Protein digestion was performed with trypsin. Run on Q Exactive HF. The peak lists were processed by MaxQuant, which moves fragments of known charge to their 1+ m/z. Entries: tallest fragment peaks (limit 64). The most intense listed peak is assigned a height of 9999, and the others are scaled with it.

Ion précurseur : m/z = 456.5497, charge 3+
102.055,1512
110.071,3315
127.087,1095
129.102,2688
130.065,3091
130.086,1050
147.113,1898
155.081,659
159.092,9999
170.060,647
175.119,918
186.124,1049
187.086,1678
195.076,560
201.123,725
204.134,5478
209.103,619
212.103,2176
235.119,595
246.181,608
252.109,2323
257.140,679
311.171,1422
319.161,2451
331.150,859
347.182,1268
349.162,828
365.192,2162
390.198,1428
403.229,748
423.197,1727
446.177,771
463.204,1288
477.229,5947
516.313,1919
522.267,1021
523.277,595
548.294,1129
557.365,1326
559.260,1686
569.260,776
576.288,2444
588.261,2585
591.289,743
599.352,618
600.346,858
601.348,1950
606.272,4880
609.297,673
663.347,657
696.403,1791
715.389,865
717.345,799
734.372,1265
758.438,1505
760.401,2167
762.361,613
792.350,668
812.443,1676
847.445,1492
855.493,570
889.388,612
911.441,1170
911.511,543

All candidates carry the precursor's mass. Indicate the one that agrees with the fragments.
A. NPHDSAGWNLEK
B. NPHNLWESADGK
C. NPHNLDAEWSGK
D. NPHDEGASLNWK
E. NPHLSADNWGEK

Which one? B, NPHNLWESADGK. How many b and y ions does each candidate match? 3 for A, 12 for B, 8 for C, 3 for D and 3 for E.

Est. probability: 99%
Annotated peaks:
y1	147.113
y2	204.134
y3	319.161
y4	390.198
y5	477.229
y6	606.272
y7	792.350
b2	212.103
b3	349.162
b4	463.204
b5	576.288
b6	762.361
y1-H2O	129.102
y1-NH3	130.086
y2-H2O	186.124
y4-NH3++	187.086
y6-H2O	588.261
b2-NH3	195.076
b3-H2O	331.150
b4-NH3	446.177
b5-NH3	559.260
a5	548.294
a6	734.372
internal PH	235.119
internal HN	252.109
internal HNL	365.192
Imm-E	102.055
Imm-H	110.071
Imm-W	159.092